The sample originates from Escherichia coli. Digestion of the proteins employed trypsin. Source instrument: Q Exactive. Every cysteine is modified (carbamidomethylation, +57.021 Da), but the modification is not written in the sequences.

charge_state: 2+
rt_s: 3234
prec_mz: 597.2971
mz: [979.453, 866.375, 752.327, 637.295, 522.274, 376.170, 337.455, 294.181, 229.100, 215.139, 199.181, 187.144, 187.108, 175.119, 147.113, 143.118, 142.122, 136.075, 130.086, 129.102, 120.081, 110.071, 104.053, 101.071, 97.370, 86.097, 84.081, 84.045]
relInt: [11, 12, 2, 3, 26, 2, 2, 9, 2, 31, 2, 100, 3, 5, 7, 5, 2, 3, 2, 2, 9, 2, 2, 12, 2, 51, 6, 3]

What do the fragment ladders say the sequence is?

The precursor m/z of 597.2971 at charge 2+ translates to a neutral mass of 1192.580 Da.

y ions: C-terminus first, starting mass water plus a proton (19.018):
y1 147.113: +128.095 = K
y2 294.181: +147.068 = F
y4 522.274: +228.093 = a gap consistent with D + L/I, or E + V, or M + P, or N + N
y5 637.295: +115.021 = D
y6 752.327: +115.032 = D
y7 866.375: +114.048 = N
y8 979.453: +113.078 = L/I
Between the last y ion and the whole peptide (MH+): 214.13 = a gap consistent with L/I + T

These steps get as far as {214.13}LNDD{228.093}FK, leaving the gaps open. Each L may be isoleucine.

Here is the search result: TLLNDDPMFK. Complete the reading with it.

214.13: TL, 214.132 by calculation
228.093: PM, 228.093 by calculation
The whole peptide comes to 1192.580 Da, against 1192.580 measured.

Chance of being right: 99%
Peak assignments: 147.113 = y1+, 294.181 = y2+, 522.274 = y4+, 637.295 = y5+, 752.327 = y6+, 866.375 = y7+, 979.453 = y8+, 215.139 = b2+, 129.102 = y1-H2O+, 130.086 = y1-NH3+, 187.144 = a2+, 229.100 = int PM, 376.170 = int PMF, 84.081 = imm(K-NH3), 86.097 = imm(L/I), 104.053 = imm(M), 120.081 = imm(F)